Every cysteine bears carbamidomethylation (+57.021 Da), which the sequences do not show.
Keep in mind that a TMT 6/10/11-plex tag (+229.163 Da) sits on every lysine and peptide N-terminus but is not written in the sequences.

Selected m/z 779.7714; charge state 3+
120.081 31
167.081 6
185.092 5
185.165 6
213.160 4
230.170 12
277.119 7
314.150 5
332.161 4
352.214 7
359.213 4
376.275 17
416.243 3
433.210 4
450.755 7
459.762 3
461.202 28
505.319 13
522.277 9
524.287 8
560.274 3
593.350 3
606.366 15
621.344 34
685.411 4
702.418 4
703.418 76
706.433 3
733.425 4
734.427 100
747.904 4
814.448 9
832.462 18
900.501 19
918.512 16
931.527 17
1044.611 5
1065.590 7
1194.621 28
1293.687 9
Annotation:
y(1): 376.275
y(2): 505.319
y(3): 606.366
y(4): 703.418
y(4)^2: 352.214
y(5): 832.462
y(6): 931.527
y(7): 1044.611
b(1): 359.213
b(2): 522.277
b(3): 621.344
b(4): 734.427
b(6): 918.512
b(7): 1065.590
b(8): 1194.621
b(9): 1293.687
y(4)-H2O: 685.411
y(5)-H2O: 814.448
b(6)-H2O: 900.501
a(3): 593.350
a(4): 706.433
int(PS-H2O): 167.081
int(PS): 185.092
int(VL-CO): 185.165
int(VL): 213.160
int(FE): 277.119
int(PSF-H2O): 314.150
int(PSF): 332.161
int(PSFE): 461.202
int(PSFEV): 560.274
imm. F: 120.081
intact tag: 230.170
Assignment: EYVLPSFEVIVEPTEK, 99%
Mass error: +0.1 ppm
Intensity explained: 93%
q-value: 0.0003
Source protein: Complement C3 (C3, P01024)
Measured neutral mass: 2336.292 Da

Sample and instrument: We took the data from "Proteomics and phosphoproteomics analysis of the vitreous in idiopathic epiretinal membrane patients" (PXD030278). Sample source (organism): Homo sapiens. Sample details: material: vitreous humor. The sample was digested using trypsin. The mass spectrometer used was Orbitrap Exploris 480, with HCD as the fragmentation method.